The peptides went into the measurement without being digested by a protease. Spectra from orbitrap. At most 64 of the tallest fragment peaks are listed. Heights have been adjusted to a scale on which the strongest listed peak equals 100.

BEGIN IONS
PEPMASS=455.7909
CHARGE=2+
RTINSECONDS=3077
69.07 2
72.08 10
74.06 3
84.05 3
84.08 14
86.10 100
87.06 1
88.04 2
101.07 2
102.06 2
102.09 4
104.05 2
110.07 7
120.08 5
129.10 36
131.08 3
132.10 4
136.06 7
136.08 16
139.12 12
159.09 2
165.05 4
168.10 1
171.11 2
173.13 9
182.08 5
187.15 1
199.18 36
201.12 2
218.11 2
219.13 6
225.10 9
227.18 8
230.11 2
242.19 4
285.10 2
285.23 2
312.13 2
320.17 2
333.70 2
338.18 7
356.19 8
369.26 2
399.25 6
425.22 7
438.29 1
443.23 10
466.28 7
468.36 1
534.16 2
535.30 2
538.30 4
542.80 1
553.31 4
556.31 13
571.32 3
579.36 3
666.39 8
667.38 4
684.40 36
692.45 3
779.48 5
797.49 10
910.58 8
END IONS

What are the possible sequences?
ILKISHSL - almost certain, 99%

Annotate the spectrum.
86.10 (Imm-L/I), 684.40 (y6), 199.18 (a2), 84.08 (Imm-K-17), 556.31 (y5), 443.23 (y4), 797.49 (y7), 225.10 (int. SH), 910.58 (precursor), 666.39 (y6-18), 356.19 (y3), 227.18 (b2), 110.07 (Imm-H), 466.28 (int. KISH), 425.22 (y4-18), 338.18 (y3-18), 219.13 (y2), 399.25 (y7^2+), 779.48 (b7), 132.10 (y1), 667.38 (y6-17), 538.30 (y5-18), 242.19 (int. LK), 692.45 (b6), 312.13 (int. SHS), 201.12 (y2-18), 333.70 (y6-18^2+), 468.36 (b4)

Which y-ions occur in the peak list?
y1, y2, y3, y4, y5, y6 and y7.

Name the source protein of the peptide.
Alpha-catulin (CTNNAL1, Q9UBT7), residues 383 to 390.

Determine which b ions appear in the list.
b2, b4, b6 and b7.